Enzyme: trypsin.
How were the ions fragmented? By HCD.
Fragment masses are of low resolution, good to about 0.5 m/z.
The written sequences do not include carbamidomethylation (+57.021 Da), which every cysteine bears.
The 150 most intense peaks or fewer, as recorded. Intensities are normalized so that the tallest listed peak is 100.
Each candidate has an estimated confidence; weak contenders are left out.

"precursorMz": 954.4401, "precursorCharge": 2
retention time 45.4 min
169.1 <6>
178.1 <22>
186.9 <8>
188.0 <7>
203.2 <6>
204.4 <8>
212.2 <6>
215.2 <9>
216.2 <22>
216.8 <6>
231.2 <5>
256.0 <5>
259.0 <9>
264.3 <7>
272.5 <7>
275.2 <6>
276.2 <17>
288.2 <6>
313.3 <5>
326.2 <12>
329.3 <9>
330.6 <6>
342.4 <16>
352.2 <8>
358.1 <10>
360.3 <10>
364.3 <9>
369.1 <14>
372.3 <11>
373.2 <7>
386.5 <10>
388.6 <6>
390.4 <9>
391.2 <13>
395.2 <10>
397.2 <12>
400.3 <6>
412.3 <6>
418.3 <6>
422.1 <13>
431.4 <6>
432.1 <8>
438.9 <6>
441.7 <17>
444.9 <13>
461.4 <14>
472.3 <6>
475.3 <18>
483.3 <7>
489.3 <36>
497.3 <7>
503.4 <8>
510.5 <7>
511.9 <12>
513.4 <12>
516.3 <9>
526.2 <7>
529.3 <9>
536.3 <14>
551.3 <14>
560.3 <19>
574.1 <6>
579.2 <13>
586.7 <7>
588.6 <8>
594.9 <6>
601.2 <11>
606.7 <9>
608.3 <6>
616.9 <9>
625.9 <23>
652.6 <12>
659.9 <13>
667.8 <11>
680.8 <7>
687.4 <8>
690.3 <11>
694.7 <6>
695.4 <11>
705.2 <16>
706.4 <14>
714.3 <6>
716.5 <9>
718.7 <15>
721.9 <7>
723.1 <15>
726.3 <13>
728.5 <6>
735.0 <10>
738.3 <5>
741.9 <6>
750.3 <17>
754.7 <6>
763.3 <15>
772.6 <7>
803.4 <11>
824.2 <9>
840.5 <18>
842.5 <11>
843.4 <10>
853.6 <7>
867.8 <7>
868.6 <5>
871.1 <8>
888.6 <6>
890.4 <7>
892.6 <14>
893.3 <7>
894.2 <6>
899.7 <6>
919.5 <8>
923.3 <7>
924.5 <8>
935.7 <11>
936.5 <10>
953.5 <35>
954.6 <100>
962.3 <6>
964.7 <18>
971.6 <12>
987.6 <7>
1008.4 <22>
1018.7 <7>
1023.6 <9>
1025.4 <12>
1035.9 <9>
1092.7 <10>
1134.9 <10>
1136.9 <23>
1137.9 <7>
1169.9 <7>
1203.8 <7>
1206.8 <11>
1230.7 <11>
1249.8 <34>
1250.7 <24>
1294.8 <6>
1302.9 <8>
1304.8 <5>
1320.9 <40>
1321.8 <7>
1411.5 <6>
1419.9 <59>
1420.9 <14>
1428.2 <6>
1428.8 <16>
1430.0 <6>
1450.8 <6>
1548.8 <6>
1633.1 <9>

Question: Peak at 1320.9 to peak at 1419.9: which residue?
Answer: A residue mass of 99.1, that of valine (V), matches the observed gap of 99.0.

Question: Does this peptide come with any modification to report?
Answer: Reportable modification: yes; oxidation on M1.

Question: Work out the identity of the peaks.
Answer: b2 (276.2) | y3-H2O (342.4) | y3 (360.3) | b3-H2O (372.3) | b3 (390.4) | a4 (461.4) | y4 or b4 (489.3) | b7-H2O (754.7) | b7 (772.6) | y9 (1008.4) | y10 (1136.9) | y10 isotope (1137.9) | b11 (1203.8) | y11 (1249.8) | y11 isotope (1250.7) | y12 (1320.9) | y12 isotope (1321.8) | y13 (1419.9) | y13 isotope (1420.9) | b14 (1548.8)

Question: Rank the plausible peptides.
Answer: M(ox)QNVVALQDSTSEEGQR (very strong)

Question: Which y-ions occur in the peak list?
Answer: y3, y9, y10, y11, y12 and y13.

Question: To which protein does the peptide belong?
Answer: Catalase (DR_A0146, Q9RZ07), residues 145 to 161.

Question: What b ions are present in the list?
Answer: b2, b3, b7, b11 and b14.